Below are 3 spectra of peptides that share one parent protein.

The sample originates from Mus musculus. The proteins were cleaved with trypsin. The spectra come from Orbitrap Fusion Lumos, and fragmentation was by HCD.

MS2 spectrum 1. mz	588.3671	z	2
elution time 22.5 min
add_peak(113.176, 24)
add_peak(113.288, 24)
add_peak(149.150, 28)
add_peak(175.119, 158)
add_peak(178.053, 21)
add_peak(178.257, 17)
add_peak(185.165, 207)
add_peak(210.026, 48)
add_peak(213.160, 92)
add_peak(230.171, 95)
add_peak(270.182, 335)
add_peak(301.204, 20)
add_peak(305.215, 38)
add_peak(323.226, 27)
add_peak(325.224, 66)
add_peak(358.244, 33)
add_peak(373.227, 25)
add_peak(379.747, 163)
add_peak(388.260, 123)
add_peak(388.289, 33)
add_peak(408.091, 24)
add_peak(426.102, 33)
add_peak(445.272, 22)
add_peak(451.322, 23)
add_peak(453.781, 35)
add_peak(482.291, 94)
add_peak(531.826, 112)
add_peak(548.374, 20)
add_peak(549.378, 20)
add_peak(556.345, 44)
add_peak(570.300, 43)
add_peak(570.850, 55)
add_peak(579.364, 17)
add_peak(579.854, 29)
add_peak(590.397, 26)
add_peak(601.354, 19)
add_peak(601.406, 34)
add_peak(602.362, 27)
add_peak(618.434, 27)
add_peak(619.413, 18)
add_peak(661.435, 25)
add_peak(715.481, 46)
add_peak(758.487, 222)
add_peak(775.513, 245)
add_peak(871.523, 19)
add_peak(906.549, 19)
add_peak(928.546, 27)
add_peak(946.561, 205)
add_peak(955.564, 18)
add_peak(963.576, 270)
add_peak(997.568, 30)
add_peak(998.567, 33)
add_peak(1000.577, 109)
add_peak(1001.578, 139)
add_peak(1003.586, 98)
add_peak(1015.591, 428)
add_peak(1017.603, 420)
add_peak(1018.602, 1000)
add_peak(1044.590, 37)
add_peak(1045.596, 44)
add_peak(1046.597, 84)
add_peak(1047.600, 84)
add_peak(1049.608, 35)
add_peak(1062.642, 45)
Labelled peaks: y1 (175.119), a2 (185.165), b2 (213.160), b3 (270.182), whole tag (305.215), y4-NH3^2 (379.747), y4^2 (388.260), y5-NH3^2 (445.272), y5^2 (453.781), y6^2 (482.291), y7^2 (531.826), prec-H2O^2 (579.364), prec-NH3^2 (579.854), y2-NH3 (590.397), y3-NH3 (661.435), y4-NH3 (758.487), y4 (775.513), y5 (906.549), y6 (963.576), y7 (1062.642)
Matches:
1. LVGMPAK(tmtpro)R, confident

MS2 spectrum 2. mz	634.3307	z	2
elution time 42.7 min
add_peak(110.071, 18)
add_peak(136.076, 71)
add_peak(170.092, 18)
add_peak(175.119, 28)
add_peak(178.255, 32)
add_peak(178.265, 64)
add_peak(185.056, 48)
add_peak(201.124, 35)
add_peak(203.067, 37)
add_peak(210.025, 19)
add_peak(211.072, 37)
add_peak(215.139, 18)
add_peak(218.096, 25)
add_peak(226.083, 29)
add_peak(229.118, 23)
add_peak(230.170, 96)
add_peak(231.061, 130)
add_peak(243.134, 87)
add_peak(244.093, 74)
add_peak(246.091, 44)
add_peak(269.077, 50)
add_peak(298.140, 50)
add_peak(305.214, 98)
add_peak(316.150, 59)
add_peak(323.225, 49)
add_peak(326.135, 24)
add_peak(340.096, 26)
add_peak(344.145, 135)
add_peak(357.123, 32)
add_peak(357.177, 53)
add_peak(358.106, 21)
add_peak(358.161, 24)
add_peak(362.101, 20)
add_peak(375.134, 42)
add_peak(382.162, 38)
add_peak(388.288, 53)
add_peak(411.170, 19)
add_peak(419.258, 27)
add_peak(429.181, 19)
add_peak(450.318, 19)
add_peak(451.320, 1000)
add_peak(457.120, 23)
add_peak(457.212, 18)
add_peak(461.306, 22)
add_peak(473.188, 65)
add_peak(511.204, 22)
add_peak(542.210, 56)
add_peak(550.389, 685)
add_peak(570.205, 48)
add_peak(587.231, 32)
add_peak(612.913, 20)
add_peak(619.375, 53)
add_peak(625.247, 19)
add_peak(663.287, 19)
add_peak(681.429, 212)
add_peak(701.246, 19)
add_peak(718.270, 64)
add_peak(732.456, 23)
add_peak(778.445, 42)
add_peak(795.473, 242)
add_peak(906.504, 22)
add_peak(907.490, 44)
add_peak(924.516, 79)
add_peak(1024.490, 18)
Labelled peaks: internal DI-CO (201.124), a2 (203.067), internal IE-CO (215.139), internal NM-CO (218.096), internal EN-H2O (226.083), internal DI (229.118), b2 (231.061), internal IE (243.134), internal EN (244.093), internal NM (246.091), whole tag (305.214), a3 (316.150), b3-H2O (326.135), b3 (344.145), internal ENM-H2O (357.123), internal IEN (357.177), internal DIE (358.161), internal ENM (375.134), y1 (451.320), b4 (473.188), y2 (550.389), b5-NH3 (570.205), b5 (587.231), y3 (681.429), b6-NH3 (701.246), b6 (718.270), y4-NH3 (778.445), y4 (795.473), y5-H2O (906.504), y5-NH3 (907.490), y5 (924.516)
Matches:
1. DDIENMVK(tmtpro), confident

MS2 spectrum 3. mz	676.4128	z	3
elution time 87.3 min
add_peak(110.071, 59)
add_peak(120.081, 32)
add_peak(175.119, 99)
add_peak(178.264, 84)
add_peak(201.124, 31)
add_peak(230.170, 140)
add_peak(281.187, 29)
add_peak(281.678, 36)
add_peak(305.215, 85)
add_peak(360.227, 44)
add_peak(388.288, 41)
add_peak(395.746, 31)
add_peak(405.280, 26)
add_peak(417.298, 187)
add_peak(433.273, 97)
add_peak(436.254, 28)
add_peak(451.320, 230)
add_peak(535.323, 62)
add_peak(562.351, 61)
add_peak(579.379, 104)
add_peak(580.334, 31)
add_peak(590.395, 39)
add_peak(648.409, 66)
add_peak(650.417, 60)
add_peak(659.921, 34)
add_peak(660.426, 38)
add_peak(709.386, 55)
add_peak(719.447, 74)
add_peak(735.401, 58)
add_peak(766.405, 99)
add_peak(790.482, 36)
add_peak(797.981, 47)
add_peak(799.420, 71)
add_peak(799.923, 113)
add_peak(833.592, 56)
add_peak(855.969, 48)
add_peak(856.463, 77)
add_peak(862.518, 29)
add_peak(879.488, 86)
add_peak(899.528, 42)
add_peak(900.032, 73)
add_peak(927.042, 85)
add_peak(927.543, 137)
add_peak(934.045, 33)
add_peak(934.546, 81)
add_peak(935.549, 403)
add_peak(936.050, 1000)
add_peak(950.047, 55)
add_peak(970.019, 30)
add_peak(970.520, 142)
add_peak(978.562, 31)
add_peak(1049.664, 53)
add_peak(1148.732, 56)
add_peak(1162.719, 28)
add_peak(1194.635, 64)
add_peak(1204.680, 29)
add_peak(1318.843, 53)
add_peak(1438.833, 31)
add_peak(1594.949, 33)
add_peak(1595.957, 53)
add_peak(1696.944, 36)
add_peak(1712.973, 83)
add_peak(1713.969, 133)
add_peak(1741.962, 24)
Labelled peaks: immonium F (120.081), y1 (175.119), whole tag (305.215), a1 (405.280), y4^2 (417.298), b1 (433.273), b2 (580.334), y2-NH3 (590.395), y9^2 (659.921), y9^2+i (660.426), b3 (709.386), b4 (766.405), y11^2 (797.981), y4 (833.592), b5 (879.488), b6 (978.562), y6 (1049.664), y7 (1148.732), b8 (1194.635), y9 (1318.843), y11 (1594.949), y11+i (1595.957)
Matches:
1. (tmtpro)-QFEGIVTDLIK(tmtpro)R, confident

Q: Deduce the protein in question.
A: Stress-70 protein, mitochondrial (Hspa9, P38647).

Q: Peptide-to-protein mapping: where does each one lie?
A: LVGMPAKR (100-107), QFEGIVTDLIKR (350-361), DDIENMVK (556-563).

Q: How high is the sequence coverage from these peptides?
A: The covered part amounts to 28 of 679 residues (4%).